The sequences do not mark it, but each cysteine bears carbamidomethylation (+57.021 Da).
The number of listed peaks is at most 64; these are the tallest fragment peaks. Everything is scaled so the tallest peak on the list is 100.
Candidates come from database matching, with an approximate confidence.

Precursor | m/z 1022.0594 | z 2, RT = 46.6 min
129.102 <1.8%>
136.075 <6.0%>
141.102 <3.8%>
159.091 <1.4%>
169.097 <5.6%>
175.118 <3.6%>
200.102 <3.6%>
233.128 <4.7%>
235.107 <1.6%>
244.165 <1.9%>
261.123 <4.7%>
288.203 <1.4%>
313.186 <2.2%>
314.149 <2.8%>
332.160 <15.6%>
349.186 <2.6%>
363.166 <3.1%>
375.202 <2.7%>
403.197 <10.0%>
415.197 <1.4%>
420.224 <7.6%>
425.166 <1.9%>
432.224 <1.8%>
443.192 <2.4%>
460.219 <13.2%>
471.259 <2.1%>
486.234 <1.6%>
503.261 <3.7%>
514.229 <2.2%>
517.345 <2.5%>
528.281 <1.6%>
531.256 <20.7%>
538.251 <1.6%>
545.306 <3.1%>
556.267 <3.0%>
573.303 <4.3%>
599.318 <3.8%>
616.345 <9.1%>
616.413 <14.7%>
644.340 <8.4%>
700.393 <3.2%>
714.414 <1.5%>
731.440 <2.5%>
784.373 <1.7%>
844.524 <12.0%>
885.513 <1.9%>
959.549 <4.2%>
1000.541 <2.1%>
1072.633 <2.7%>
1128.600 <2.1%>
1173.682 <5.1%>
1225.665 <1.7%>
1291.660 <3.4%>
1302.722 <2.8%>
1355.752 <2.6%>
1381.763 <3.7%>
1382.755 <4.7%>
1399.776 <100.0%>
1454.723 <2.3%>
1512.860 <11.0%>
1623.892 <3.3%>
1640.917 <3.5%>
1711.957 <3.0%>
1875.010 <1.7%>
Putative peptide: APYAQIPETLDIDVTKLR (99%)
Modifications: none
Molecular formula: C92H151N23O29
Monoisotopic mass: 2042.1048 Da
Precursor error: -0.3 ppm
Explained intensity: 85%
Cleavages seen: 15 of 17
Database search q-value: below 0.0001
Protein: Large ribosomal subunit protein bL25 (rplY, A0A2M8TU77)
Position in protein: 137-154
Marked peaks: y12 at 1399.776, b5 at 531.256, b3 at 332.160, y5 at 616.413, PYAQ internal at 460.219, y7 at 844.524, y13 at 1512.860, b4 at 403.197, a6 at 616.345, b6 at 644.340, immonium Y at 136.075, b2 at 169.097, y10 at 1173.682, PY-CO internal at 233.128, y12-NH3 at 1382.755, PY internal at 261.123, PYAQI internal at 573.303, y8 at 959.549, a2 at 141.102, y12-H2O at 1381.763, a5 at 503.261, y1 at 175.118, AQ internal at 200.102, y14 at 1640.917, y14-NH3 at 1623.892, y12++ at 700.393, YAQ internal at 363.166, y15 at 1711.957, b3-H2O at 314.149, y11 at 1302.722, y9 at 1072.633, a4 at 375.202, y6 at 731.440, y4 at 517.345, b5-NH3 at 514.229, AQI internal at 313.186, y16 at 1875.010, YA internal at 235.107, y6-NH3 at 714.414, y2 at 288.203
Likely interfering peptide: WGDQTYYQDLNIQLER (2+, m/z 1021.48): y4 at 545.306, y7 at 885.513, y8 at 1000.541, y9 at 1128.600, y10 at 1291.660, y11 at 1454.723

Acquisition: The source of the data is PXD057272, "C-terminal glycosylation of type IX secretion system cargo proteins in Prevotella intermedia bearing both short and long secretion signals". The material is from Prevotella intermedia ATCC 25611 = DSM 20706. Protease used: trypsin. Instrument = Orbitrap Fusion Lumos.